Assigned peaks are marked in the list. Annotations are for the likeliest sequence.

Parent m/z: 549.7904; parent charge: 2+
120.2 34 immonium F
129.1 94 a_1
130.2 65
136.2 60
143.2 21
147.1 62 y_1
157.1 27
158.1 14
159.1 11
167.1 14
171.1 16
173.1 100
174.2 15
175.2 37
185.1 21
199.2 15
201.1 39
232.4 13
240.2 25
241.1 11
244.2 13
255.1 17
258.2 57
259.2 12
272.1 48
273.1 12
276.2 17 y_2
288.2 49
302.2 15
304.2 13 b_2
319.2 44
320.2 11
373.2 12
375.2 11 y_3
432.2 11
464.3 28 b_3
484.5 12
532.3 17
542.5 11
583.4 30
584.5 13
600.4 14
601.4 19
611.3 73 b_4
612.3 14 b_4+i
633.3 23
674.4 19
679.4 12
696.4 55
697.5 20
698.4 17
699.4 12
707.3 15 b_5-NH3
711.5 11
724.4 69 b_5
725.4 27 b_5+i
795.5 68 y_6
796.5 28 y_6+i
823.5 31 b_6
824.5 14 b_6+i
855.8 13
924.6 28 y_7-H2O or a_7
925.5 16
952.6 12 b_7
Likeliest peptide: RFC[Carbamidomethyl]FLVEK 0.99
Bond coverage: 6 of 7; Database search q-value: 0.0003; Protein match: BAR/IMD domain-containing adapter protein 2 (Baiap2, Q6GMN2)

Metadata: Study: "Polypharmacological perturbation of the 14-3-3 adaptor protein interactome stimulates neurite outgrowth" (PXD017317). Species of origin: Rattus norvegicus. The sample: material: cortical neuron lysate; time: 7 days in vitro; extract: GST-14-3-3 epsilon pull-down. Proteolysis was carried out with trypsin. MS instrument: Orbitrap Fusion. MS2 resolution: low (0.5 m/z tolerance).